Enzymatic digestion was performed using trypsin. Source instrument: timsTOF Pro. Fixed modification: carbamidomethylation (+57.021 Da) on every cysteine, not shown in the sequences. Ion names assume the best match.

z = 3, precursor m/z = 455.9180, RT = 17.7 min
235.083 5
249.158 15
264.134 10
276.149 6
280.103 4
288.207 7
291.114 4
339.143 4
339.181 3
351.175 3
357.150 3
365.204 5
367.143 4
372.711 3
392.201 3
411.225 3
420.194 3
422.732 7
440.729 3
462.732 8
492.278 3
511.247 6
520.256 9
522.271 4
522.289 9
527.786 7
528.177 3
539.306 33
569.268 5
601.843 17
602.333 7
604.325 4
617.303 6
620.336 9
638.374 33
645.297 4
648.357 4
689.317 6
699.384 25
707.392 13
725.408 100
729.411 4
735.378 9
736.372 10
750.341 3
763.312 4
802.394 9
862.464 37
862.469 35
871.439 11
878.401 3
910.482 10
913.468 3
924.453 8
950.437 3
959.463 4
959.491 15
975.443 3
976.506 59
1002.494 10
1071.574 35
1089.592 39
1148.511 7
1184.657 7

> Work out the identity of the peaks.
249.158 a2
288.207 y2
339.143 int(NHS)
351.175 int(VNH)
422.732 y7-18^2
462.732 b8-17^2
539.306 y4
601.843 y10^2
638.374 y5
707.392 y6-18
725.408 y6
862.464 y7
924.453 b8-17
959.491 y8-17
976.506 y8
1071.574 y9-18
1089.592 y9
1184.657 y10-18

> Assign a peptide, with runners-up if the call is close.
YIINHSVNHLR (90%); or YILNHSVNHLR (10%)
The sequence fits with Ile and with Leu.

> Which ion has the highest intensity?
The peak at m/z 725.408 is the ion y6, which here means the last 6 residues (SVNHLR), charge 1+.

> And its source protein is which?
START domain-containing protein 10 (EDS130_LOCUS5290, A0A816F6K0, Adineta ricciae), residues 130 to 140; the same sequence is also encoded elsewhere (other genes: 7).